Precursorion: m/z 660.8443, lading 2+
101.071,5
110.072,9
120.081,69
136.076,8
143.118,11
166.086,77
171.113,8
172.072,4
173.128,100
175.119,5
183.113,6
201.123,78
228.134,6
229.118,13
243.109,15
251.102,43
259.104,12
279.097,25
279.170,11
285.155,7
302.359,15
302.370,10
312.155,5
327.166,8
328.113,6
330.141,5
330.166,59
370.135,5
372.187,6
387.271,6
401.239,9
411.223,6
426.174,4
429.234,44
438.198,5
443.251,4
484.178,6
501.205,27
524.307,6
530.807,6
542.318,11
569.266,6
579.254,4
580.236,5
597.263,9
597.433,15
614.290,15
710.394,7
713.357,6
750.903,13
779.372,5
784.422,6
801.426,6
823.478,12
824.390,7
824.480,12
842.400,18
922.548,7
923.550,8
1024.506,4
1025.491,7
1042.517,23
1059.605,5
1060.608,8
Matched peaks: 166.086 y1, 279.170 y2, 779.372 y7, 201.123 b2, 330.166 b3, 429.234 b4, 542.318 b5, 784.422 b7, 1042.517 b10, 183.113 b2-H2O, 312.155 b3-H2O, 411.223 b4-H2O, 524.307 b5-H2O, 1024.506 b10-H2O, 1025.491 b10-NH3, 173.128 a2, 401.239 a4, 143.118 int. GL-CO, 171.113 int. GL, 172.072 int. NG, 228.134 int. IN, 229.118 int. VE, 243.109 int. NQ, 259.104 int. SNG, 285.155 int. NGL, 330.141 int. NQS, 372.187 int. SNGL, 101.071 imm Q, 120.081 imm F
Likeliest peptide: TVEVINQSNGLF
Certainty: high
Calculated monoisotopic mass: 1319.6721 Da
Cleavages seen: 7 of 11
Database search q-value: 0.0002
Precursor neutral mass: 1319.674 Da
Cleavage: one end was not made by the enzyme
Order not shown by the fragments: T1-V2, N6-Q7, S8-G10

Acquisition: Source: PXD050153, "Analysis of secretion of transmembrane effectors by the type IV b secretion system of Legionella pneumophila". Material from Legionella pneumophila was analysed. Protease for the digest: trypsin. Recorded with HCD fragmentation (instrument: Q Exactive).